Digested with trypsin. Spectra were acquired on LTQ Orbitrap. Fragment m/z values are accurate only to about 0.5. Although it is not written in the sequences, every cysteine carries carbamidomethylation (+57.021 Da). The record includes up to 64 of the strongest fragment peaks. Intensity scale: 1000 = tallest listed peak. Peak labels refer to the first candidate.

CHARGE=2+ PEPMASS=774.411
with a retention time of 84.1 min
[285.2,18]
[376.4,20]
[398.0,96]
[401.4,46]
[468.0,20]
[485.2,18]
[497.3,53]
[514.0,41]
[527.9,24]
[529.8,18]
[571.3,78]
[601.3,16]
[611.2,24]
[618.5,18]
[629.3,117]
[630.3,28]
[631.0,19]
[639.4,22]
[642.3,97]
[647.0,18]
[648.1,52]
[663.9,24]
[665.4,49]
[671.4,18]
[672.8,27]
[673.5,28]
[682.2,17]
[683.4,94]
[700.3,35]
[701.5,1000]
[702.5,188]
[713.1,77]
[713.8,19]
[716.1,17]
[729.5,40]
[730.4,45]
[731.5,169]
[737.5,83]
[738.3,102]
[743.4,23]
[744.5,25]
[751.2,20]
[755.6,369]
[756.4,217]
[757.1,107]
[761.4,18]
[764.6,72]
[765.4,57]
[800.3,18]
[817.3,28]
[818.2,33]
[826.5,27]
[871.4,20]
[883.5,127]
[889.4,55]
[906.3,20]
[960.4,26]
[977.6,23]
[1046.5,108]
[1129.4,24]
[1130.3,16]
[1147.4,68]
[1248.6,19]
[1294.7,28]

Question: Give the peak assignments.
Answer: 497.3 -> y4-NH3; 571.3 -> y5; 642.3 -> y6; 648.1 -> b6-NH3; 665.4 -> b6; 817.3 -> b8-H2O; 818.2 -> b8-NH3; 826.5 -> y8; 883.5 -> y9; 889.4 -> b9-NH3; 906.3 -> b9; 960.4 -> b10-NH3; 1046.5 -> y10; 1147.4 -> b12; 1294.7 -> b13

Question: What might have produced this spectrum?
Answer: ANNTTYGLAAGLFTK(+6) (prob. 0.99)

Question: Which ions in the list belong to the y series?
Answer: y5, y6, y8, y9 and y10.

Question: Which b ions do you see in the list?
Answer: b6, b9, b12 and b13.